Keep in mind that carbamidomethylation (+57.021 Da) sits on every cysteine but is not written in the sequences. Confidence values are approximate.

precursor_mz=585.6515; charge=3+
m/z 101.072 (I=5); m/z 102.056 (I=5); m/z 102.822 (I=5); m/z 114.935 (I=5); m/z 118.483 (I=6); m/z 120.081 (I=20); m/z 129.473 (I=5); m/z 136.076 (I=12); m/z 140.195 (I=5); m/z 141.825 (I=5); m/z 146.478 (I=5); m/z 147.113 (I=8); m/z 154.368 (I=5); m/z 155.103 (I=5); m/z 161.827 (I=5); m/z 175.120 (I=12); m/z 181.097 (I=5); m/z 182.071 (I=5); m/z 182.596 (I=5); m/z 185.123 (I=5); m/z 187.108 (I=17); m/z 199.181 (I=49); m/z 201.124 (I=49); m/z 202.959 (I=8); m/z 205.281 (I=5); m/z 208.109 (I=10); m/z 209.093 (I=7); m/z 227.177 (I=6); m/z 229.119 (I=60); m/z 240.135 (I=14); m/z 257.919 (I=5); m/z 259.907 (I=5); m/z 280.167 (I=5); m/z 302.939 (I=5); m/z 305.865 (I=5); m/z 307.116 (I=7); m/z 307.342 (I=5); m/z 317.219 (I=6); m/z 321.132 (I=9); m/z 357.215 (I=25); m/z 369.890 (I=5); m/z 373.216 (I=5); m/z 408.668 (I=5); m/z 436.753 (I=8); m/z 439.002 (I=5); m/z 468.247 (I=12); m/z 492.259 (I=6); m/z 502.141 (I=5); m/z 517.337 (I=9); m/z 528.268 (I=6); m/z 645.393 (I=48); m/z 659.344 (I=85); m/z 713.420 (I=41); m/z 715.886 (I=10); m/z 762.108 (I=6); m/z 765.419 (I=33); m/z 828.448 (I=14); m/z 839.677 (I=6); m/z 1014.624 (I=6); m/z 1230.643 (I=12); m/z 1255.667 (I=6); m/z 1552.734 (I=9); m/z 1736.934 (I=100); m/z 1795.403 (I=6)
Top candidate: QPVLSQTEARELVER [0.90]
Chemical formula: C74H127N23O26
Calculated mass: 1753.9323 Da
Share of listed intensity explained: 21%
Bond coverage: 6 of 14
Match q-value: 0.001
Order not fixed by the main ion series: Q1-P2, Q6-E8, A9-E14
Fragment ions: y11^2+ = 659.34, y13^2+ = 765.42, y1 = 175.12, y10 = 1230.64, y12^2+ = 715.89, b2-H2O = 208.11, y7^2+ = 436.75, b2-NH3 = 209.09, immonium E = 102.06, a1 = 101.07

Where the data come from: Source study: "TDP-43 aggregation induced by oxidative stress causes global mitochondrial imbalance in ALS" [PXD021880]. Sample species: Mus musculus. The proteins had been digested by trypsin. Data acquired on Q Exactive HF. The peak lists were processed by MaxQuant, which moves fragments of known charge to their 1+ m/z.